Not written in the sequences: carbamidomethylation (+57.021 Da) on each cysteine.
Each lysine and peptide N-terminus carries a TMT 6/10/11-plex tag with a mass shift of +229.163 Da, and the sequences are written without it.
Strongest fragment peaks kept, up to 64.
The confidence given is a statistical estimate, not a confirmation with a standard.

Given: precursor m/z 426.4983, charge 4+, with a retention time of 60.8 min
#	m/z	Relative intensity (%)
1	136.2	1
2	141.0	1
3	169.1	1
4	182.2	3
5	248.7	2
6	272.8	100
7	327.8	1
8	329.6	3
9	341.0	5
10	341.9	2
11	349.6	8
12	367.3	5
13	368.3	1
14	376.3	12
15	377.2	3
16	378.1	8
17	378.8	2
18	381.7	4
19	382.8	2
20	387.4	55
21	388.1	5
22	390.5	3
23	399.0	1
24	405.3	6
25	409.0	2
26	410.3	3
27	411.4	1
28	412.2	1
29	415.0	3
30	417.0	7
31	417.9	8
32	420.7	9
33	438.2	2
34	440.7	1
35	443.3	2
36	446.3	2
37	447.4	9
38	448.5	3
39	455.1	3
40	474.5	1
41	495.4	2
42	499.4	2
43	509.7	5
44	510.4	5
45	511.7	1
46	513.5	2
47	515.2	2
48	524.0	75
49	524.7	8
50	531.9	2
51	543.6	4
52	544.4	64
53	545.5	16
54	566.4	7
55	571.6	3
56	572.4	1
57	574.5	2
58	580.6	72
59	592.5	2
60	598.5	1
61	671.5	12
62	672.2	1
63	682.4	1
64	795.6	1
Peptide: HEWLNHLPAK, 99%
Elemental formula: C74[13C]8H125N19[15N]2O18
Explained intensity: 72%
Protein match: LOC633594 protein (Mylk3, B2RQL6)
Position in protein: 743-752
Taxon: Mus musculus
Observed mass: 1701.964 Da
Stretches of unproven order: E2-H6
Interpreted peaks: y3++ 272.8 | b6++ 524.0 | b7++ 580.6 | y3+ 544.4 | b7+++ 387.4 | y3+ isotope 545.5 | y1+ 376.3 | y2+ 447.4 | b6+++ 349.6 | b1+ 367.3 | y1+ isotope 377.2 | y2+ isotope 448.5 | b1+ isotope 368.3

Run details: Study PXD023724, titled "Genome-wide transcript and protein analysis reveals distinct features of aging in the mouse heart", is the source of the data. The origin of the sample is Mus musculus. Cross-sectional aging study of hearts from genetically diverse Diversity Outbred mice at 6, 12 and 18 months of age, combining transcriptome and TMT proteome data to find age-related changes and genetic loci modulating them. Ten mice of mixed age and sex were labelled per TMT 10-plex batch, and each batch was fractionated. Sample conditions: strain: Diversity Outbred; material: heart; mixed in run: 10 mice of ages 6, 12 and 18 months, both sexes. The proteins had been digested by trypsin. Note that the data were acquired on Orbitrap Fusion with CID fragmentation. MS2 resolution: low (0.5 m/z tolerance).